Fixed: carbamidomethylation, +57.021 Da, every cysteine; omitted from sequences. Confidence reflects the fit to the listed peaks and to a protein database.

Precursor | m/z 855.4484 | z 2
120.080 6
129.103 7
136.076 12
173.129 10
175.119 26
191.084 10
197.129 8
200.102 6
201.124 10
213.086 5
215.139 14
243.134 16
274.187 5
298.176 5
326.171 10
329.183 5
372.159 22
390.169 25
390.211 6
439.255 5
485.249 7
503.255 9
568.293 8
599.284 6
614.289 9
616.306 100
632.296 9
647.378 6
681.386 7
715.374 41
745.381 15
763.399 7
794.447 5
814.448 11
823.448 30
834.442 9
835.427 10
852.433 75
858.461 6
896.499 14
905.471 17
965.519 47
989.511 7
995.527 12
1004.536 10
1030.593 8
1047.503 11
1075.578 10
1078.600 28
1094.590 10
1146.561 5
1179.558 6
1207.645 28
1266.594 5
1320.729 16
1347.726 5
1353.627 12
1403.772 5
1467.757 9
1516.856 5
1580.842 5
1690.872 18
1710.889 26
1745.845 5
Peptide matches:
- ELM[Oxidation]IELLHVPETNR (0.99)
Mods: oxidation on M3; Formula: C74H124N20O24S; Theoretical neutral mass: 1708.8818 Da; Precursor error: +0.3 ppm; Explained intensity: 68%; Species: Streptomyces rimosus; Measured neutral mass: 1708.882 Da; Order not shown by the fragments: P10-E11, T12-N13
Matched peaks: 175.119 (y(1)), 197.129 (internal VP), 215.139 (a(2)), 243.134 (b(2)), 326.171 (b(3)-CH4SO), 372.159 (b(3)-H2O), 390.169 (b(3)), 390.211 (y(3)), 439.255 (b(4)-CH4SO), 503.255 (b(4)), 599.284 (y(5)-NH3), 614.289 (b(5)-H2O), 616.306 (y(5)), 632.296 (b(5)), 681.386 (b(6)-CH4SO), 715.374 (y(6)), 745.381 (b(6)), 823.448 (prec-CH4SO 2+), 852.433 (y(7)), 858.461 (b(7)), 965.519 (y(8)), 995.527 (b(8)), 1030.593 (b(9)-CH4SO), 1078.600 (y(9)), 1094.590 (b(9)), 1207.645 (y(10)), 1320.729 (y(11)), 1403.772 (y(12)-CH4SO), 1467.757 (y(12)), 1516.856 (y(13)-CH4SO), 1580.842 (y(13))

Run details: Organism of origin: Streptomyces rimosus subsp. rimosus. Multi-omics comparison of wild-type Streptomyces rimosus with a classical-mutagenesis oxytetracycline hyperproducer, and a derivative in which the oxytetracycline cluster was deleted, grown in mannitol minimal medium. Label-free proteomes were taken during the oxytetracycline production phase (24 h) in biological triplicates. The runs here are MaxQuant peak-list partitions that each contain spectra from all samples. Conditions of this sample: material: cells. The protein sample was treated with trypsin for digestion. Note that the instrument was Q Exactive HF. Where isotope peaks gave a fragment's charge, it was converted to its singly charged m/z.